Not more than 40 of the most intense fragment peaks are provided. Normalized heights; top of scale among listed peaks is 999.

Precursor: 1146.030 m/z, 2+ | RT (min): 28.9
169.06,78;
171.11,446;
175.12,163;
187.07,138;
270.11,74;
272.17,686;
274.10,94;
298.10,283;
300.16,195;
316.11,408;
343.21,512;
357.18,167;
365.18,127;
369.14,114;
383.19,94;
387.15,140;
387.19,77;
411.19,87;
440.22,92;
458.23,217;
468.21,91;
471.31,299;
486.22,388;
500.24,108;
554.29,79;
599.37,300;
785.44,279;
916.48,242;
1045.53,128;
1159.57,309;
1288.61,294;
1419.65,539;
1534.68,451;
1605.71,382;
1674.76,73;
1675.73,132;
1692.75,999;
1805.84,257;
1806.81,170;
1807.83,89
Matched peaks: 1692.75 -> y14, 272.17 -> y2, 1419.65 -> y11, 343.21 -> y3, 1534.68 -> y12, 171.11 -> b2, 316.11 -> internal EGE, 486.22 -> b5, 1605.71 -> y13, 1159.57 -> y9, 471.31 -> y4, 1288.61 -> y10, 298.10 -> internal EGE-H2O, 785.44 -> y6, 1805.84 -> y15, 916.48 -> y7, 458.23 -> a5, 300.16 -> b3, 357.18 -> b4, 175.12 -> y1, 187.07 -> internal EG, 1675.73 -> y14-NH3, 1045.53 -> y8, 274.10 -> internal SAD, 468.21 -> b5-H2O, 169.06 -> internal EG-H2O, 1674.76 -> y14-H2O
ID: AVEGEISADMENEMWQKAPR
Posterior probability: 0.99
Chemical formula: C96H151N27O34S2; Share of listed intensity explained: 84%; Bonds covered: 17 of 19; Measured neutral mass: 2290.045 Da; Order not fixed by the main ion series: A1-V2, W15-Q16

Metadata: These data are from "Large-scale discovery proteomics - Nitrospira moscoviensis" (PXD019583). Species of origin: Nitrospira moscoviensis. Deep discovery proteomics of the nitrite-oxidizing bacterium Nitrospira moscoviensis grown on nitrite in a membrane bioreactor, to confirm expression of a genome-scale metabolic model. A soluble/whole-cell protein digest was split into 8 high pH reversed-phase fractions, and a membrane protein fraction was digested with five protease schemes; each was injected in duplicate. The sample: strain: M-1; genome: NZ_CP011801.1; material: cells; medium: NOB mineral salts medium with nitrite; setting: membrane bioreactor, steady state; extract: membrane protein fraction (DDM solubilised). The proteins were cleaved with trypsin. Measurements were performed with Q Exactive as the instrument.